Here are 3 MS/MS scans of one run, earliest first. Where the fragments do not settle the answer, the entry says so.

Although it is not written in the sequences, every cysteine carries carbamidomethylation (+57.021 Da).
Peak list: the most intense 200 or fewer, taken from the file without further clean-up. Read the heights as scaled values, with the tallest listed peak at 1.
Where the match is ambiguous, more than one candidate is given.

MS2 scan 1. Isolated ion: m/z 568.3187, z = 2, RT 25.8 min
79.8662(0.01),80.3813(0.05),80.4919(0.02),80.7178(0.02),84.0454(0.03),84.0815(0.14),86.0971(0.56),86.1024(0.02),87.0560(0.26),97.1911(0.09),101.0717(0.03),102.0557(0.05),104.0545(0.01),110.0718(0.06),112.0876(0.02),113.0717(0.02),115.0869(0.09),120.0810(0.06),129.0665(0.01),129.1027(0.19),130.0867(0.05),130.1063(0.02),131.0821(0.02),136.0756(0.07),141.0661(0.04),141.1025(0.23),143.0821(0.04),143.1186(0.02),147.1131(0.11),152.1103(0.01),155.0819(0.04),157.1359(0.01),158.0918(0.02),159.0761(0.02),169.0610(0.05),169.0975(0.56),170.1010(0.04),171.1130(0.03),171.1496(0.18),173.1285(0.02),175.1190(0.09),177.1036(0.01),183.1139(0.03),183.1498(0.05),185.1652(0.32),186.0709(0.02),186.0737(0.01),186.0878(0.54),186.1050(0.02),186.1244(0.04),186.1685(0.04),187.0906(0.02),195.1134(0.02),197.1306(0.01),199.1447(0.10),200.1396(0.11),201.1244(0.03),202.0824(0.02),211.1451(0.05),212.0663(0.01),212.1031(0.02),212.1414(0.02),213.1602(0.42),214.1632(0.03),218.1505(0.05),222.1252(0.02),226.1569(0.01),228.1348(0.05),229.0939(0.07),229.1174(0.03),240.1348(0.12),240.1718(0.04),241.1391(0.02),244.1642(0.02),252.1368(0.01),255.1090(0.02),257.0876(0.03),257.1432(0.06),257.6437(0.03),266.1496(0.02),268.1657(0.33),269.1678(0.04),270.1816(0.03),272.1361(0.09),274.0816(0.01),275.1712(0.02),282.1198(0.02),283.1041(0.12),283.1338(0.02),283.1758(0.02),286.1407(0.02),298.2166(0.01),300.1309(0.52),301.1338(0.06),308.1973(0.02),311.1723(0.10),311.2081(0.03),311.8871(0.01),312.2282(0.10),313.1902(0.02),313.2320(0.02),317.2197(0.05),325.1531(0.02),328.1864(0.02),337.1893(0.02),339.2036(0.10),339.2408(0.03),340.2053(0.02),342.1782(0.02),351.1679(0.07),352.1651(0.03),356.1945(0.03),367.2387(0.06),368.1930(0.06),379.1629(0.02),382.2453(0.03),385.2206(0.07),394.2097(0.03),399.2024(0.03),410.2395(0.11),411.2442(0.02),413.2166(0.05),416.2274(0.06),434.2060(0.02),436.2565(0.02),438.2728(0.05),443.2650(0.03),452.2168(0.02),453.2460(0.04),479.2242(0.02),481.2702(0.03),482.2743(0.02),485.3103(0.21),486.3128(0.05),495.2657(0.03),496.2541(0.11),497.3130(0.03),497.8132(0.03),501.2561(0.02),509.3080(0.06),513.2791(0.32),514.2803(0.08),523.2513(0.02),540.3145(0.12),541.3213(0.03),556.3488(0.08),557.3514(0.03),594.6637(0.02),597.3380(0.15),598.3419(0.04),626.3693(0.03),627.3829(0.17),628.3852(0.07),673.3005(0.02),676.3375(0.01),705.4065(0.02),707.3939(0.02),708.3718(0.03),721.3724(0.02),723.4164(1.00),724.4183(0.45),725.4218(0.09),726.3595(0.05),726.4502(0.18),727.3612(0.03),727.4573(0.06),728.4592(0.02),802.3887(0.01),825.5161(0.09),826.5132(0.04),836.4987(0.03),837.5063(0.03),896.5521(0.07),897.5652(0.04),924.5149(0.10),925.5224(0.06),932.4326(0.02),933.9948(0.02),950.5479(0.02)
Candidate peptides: no peptide assigned

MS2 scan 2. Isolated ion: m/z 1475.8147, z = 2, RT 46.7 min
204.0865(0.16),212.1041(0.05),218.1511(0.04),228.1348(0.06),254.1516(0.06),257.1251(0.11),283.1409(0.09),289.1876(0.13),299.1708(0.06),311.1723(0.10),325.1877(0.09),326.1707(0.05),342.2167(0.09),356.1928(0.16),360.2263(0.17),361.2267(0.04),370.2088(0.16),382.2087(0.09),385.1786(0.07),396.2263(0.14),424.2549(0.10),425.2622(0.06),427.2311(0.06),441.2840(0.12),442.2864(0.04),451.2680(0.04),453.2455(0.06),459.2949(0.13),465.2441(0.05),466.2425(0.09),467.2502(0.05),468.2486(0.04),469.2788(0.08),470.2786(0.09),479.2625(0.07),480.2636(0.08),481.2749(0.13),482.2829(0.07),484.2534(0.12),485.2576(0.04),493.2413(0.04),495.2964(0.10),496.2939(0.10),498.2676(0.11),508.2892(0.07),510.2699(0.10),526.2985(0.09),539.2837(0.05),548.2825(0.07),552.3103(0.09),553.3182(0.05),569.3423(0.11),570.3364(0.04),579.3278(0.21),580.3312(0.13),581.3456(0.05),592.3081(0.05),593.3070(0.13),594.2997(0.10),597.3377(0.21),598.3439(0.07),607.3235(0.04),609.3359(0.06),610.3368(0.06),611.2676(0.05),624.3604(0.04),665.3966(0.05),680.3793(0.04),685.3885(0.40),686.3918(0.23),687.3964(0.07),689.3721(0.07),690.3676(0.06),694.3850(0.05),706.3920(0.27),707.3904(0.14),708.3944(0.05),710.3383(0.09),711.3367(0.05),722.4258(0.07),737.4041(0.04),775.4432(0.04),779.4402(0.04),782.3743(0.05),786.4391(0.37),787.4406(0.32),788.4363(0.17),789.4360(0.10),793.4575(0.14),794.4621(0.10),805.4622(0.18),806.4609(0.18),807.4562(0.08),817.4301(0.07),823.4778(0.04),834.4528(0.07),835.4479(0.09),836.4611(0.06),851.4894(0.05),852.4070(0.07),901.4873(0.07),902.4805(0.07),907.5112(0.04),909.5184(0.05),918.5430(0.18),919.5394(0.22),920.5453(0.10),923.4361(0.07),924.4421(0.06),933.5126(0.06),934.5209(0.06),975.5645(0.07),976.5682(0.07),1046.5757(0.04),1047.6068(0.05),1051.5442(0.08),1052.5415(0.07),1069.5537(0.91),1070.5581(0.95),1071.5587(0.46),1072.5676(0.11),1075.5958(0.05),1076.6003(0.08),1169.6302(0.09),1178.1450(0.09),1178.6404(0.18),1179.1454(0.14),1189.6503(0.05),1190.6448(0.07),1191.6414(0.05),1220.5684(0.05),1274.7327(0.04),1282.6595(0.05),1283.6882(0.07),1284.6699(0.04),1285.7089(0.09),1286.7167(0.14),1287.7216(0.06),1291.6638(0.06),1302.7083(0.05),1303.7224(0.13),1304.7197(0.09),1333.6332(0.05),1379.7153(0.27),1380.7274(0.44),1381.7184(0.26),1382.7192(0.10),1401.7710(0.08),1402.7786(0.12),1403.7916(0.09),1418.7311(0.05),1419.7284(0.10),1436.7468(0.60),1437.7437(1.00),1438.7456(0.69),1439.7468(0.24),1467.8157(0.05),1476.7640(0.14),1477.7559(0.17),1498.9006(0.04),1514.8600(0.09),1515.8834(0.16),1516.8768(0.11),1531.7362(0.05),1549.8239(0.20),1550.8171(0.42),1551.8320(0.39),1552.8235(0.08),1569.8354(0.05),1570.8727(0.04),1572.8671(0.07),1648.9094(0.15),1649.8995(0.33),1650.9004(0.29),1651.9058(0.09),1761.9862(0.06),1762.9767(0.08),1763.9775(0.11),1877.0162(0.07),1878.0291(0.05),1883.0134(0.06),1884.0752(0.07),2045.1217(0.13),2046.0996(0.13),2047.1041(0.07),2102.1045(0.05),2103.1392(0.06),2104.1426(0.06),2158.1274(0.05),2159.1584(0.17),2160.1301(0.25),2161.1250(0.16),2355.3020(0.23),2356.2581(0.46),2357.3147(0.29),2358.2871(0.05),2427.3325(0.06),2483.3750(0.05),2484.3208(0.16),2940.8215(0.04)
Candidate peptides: unassigned

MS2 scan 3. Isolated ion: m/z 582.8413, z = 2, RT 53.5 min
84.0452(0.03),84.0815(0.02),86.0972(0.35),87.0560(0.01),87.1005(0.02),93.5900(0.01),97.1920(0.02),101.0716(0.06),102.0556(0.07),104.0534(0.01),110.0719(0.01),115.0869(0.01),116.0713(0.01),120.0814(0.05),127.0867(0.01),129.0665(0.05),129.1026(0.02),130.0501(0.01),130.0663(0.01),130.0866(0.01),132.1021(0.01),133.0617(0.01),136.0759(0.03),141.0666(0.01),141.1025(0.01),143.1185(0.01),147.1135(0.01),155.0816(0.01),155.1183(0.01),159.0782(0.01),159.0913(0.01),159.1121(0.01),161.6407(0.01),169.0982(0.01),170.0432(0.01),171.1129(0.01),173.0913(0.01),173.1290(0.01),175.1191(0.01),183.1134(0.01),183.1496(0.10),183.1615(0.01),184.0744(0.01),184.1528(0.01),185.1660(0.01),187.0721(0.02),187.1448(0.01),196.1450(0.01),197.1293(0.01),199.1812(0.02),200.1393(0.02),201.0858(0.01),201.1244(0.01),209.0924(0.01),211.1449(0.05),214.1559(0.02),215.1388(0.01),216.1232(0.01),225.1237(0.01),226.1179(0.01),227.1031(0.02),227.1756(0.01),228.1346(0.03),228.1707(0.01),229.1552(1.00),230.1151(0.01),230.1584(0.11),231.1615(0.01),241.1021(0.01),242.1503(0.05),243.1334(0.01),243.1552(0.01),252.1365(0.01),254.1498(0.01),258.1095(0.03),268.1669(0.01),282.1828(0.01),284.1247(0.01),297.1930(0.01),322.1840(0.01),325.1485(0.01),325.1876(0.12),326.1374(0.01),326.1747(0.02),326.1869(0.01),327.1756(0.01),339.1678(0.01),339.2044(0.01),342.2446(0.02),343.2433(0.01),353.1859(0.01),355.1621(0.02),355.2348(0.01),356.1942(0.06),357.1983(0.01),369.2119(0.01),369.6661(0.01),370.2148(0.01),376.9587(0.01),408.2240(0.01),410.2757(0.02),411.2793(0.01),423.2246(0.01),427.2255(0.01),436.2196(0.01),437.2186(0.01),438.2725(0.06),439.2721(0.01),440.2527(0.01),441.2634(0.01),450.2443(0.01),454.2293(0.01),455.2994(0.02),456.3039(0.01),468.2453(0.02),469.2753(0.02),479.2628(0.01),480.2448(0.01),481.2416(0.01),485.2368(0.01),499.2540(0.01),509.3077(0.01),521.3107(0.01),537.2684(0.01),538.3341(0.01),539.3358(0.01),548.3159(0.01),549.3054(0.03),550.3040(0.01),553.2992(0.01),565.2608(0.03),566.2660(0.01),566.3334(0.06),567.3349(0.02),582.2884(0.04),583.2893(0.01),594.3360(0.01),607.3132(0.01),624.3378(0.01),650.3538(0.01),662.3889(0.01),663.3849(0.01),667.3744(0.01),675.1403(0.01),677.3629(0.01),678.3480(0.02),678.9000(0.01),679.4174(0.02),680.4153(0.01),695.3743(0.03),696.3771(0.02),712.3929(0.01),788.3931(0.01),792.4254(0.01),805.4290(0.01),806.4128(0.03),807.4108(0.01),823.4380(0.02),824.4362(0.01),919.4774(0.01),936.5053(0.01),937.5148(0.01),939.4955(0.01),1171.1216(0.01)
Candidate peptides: no peptide assigned

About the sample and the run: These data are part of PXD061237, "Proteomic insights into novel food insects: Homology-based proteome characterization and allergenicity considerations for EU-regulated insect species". Conditions of this sample: material: dried whole insect powder. Proteins were digested with trypsin. What were the spectra measured on? Q Exactive HF.